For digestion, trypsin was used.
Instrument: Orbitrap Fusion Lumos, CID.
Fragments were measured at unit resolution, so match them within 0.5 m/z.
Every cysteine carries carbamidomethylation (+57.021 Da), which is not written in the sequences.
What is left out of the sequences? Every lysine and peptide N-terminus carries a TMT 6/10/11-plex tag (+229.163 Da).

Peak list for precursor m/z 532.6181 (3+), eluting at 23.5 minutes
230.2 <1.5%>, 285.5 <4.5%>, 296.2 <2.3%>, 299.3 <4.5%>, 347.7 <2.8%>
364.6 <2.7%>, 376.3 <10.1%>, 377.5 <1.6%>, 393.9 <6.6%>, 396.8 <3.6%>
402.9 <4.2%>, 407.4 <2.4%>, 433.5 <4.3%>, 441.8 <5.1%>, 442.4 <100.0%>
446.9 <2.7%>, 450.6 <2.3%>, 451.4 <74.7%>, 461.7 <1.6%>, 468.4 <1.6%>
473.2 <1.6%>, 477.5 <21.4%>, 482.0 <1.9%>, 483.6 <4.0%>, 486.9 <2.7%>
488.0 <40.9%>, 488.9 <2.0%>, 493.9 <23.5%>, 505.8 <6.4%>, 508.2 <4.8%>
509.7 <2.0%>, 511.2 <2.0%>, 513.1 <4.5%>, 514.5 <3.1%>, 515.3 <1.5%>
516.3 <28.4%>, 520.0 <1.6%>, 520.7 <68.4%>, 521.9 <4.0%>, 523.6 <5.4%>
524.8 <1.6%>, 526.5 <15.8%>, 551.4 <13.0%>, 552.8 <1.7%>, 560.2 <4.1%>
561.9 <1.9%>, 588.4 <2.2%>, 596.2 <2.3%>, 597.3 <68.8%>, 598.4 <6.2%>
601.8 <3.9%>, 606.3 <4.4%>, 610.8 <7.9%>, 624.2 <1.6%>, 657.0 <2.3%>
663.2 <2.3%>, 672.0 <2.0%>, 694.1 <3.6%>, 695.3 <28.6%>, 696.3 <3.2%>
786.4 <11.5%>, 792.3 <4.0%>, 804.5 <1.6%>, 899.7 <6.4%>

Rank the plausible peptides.
INS(+79.97)APPTETK
Estimated probability: 99%
Other possibilities: none

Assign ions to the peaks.
442.4 y(6)-H2O 2+, 451.4 y(6) 2+, 597.3 b(4)-H3PO4, 695.3 b(4), 477.5 y(2), 551.4 b(8)-H2O 2+, 786.4 y(5)-H2O, 376.3 y(1), 610.8 b(9) 2+, 598.4 b(4)-H3PO4 isotope, 402.9 y(5) 2+, 792.3 b(5), 696.3 b(4) isotope, 347.7 b(5)-H3PO4 2+, 446.9 b(7)-H3PO4 2+, 596.2 a(3), 588.4 y(3)-H2O, 377.5 y(1) isotope

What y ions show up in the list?
y1, y2, y5 and y6.